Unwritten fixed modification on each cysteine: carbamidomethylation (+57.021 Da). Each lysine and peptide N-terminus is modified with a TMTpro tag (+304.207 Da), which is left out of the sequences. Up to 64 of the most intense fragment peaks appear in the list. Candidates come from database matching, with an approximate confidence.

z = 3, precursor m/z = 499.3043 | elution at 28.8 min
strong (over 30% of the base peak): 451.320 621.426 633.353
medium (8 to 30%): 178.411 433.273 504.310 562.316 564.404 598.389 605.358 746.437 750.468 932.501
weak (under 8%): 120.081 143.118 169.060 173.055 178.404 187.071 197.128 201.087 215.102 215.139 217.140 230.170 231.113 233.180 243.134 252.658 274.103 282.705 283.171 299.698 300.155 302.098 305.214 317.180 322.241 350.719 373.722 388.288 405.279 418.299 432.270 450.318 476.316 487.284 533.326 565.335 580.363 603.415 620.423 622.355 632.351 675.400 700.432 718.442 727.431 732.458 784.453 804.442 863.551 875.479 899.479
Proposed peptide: QAEIEGLK 99%
Elemental formula: C54[13C]14H116N12[15N]4O20
Theoretical neutral mass: 1494.8903 Da
Mass error: +0.5 ppm
Cleavages seen: 7 of 7
From protein: Keratin, type II cytoskeletal 8 (KRT8, P05787)
Taxon: Homo sapiens
Measured neutral mass: 1494.891 Da
Termini: one end was not made by the enzyme
Residues whose order the peaks leave open: none
Assigned peaks:
ion	m/z
int EG-H2O	169.060
int EG	187.071
int AE	201.087
int EI-CO	215.139
int EI	243.134
y2²⁺	282.705
int IEG	300.155
whole tag	305.214
a1	405.279
b1	433.273
y1	451.320
a2	476.316
b2-NH3	487.284
b2	504.310
y2	564.404
y3-H2O	603.415
a3	605.358
y3	621.426
b3	633.353
a4	718.442
y4-H2O	732.458
b4	746.437
y4	750.468
y5	863.551
b5	875.479
b6	932.501

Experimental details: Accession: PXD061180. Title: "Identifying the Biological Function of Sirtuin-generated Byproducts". Sample source (organism): Homo sapiens. Experimental condition: strain: HCT116; material: cell lysate; extract: soluble fraction after 48-58 °C heat gradient; multiplexed treatments: water control, O-acetyl-ADP-ribose, ADP-ribose, nicotinamide, NAD, AMP (1 mM each). Peptides were produced with trypsin as the protease. The instrument in this experiment was Orbitrap Fusion Lumos; ions were fragmented by HCD.